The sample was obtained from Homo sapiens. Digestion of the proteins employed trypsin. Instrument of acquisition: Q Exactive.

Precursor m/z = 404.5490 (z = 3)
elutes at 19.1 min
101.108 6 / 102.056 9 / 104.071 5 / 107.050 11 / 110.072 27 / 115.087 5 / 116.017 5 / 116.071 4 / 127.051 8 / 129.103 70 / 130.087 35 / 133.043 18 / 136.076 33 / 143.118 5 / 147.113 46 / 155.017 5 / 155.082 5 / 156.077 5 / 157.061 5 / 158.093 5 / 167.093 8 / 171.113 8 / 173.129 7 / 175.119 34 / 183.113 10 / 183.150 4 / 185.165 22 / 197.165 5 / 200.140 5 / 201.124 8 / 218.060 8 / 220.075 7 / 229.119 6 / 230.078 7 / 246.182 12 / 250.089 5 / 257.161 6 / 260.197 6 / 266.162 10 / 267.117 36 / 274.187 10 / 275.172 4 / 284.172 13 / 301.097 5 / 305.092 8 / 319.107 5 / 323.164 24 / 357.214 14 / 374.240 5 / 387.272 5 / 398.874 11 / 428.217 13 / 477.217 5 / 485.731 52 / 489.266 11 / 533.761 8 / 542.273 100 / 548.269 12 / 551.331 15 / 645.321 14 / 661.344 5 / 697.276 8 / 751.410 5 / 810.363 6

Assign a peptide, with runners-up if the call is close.
KLDH[Carbamidomethyl]C[Carbamidomethyl]NIVR
Confidence in the match: good

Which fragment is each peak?
101.108 = a1; 110.072 = immonium H; 133.043 = immonium C(cam); 158.093 = y1-NH3; 175.119 = y1; 257.161 = y2-NH3; 274.187 = y2; 357.214 = b3; 387.272 = y3; 398.874 = precursor-NH3+++; 428.217 = y6++; 477.217 = y7-NH3++; 485.731 = y7++; 533.761 = y8-NH3++; 542.273 = y8++; 661.344 = y5

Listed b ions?
b3.

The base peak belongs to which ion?
The ion observed at m/z 542.273 is y8++. It represents the last 8 residues (LDHCNIVR), charge 2+.